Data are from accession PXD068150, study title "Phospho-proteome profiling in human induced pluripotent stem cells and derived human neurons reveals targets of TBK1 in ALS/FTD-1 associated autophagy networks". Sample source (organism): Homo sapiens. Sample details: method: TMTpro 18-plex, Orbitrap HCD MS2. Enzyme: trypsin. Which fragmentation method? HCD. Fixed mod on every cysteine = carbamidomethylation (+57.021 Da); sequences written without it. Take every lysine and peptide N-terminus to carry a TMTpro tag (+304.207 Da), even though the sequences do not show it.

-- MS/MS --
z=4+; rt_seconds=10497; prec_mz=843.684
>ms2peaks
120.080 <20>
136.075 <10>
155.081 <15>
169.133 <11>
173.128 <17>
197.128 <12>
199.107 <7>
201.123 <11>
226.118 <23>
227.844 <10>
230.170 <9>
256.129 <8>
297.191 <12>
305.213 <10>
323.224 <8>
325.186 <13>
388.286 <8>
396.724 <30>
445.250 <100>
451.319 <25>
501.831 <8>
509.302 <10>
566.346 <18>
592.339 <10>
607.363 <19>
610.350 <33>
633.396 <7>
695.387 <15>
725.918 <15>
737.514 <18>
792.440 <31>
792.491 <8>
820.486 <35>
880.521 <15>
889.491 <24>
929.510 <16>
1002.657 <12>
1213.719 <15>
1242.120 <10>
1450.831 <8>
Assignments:
F immonium 120.08
internal-PG 155.08
internal-TP 199.11
internal-GAP 226.12
internal-PGT 256.13
whole tag 305.21
y4++ 396.72
y5++ 445.25
y1 451.32
b2 509.30
y2 566.35
b3-H2O 592.34
b3 610.35
y3 695.39
y4 792.44
a5 792.49
b5 820.49
y5 889.49
b20++ 1242.12
Putative peptide: GFTPIPGTIEM(ox)LHPWNNEGAPPEDK [probable]
Calculated mass: 3370.7153 Da; Source protein: Desmoglein-2 (DSG2, Q14126); Position in protein: 643-667; Measured neutral mass: 3370.707 Da; Order not shown by the fragments: G1-F2, P4-I5, P6-A20